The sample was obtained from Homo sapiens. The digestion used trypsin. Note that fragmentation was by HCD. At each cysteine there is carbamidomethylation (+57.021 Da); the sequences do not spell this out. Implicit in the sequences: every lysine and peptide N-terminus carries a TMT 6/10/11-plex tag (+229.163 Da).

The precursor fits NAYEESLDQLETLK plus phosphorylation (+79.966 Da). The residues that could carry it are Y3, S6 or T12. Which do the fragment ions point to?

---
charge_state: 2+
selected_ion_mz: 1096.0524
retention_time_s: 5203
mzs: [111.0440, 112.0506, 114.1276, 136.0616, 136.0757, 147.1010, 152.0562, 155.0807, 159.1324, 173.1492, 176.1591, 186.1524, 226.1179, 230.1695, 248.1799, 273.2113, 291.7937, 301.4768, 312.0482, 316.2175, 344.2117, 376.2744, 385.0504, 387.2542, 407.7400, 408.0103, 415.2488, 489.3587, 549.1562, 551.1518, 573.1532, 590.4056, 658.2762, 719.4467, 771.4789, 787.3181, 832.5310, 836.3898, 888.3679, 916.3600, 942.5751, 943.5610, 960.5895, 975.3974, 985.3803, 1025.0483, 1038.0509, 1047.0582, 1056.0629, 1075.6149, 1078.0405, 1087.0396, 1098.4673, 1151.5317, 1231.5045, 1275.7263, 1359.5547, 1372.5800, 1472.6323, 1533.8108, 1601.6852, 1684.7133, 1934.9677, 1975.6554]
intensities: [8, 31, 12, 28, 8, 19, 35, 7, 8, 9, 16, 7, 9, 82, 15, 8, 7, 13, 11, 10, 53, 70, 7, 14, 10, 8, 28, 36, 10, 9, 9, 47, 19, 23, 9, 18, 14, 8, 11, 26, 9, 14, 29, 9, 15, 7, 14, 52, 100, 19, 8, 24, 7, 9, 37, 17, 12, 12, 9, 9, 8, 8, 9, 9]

Y3 carries the modification: NAY(+79.97)EESLDQLETLK. b3 at 658.2762, b4 at 787.3181 and b5 at 916.3600 can be matched with the modification on Y3, but not with it on S6. Fits Y3, not T12: y3 at 590.4056, y6 at 960.5895 and b8 at 1231.5045.

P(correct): 99%
Assignments: 376.2744 (y1), 489.3587 (y2), 590.4056 (y3), 719.4467 (y4), 832.5310 (y5), 960.5895 (y6), 1075.6149 (y7), 1275.7263 (y9), 1533.8108 (y11), 344.2117 (b1), 415.2488 (b2), 658.2762 (b3), 787.3181 (b4), 916.3600 (b5), 1231.5045 (b8), 1359.5547 (b9), 1472.6323 (b10), 1601.6852 (b11), 942.5751 (y6-H2O), 943.5610 (y6-NH3), 985.3803 (b6-H2O), 1098.4673 (b7-H2O), 1684.7133 (b12-H2O), 316.2175 (a1), 387.2542 (a2), 888.3679 (a5), 1047.0582 (parent-H3PO4²⁺), 1087.0396 (parent-H2O²⁺), 573.1532 (int. AY(+79.97)EE), 136.0757 (imm Y), 230.1695 (whole tag)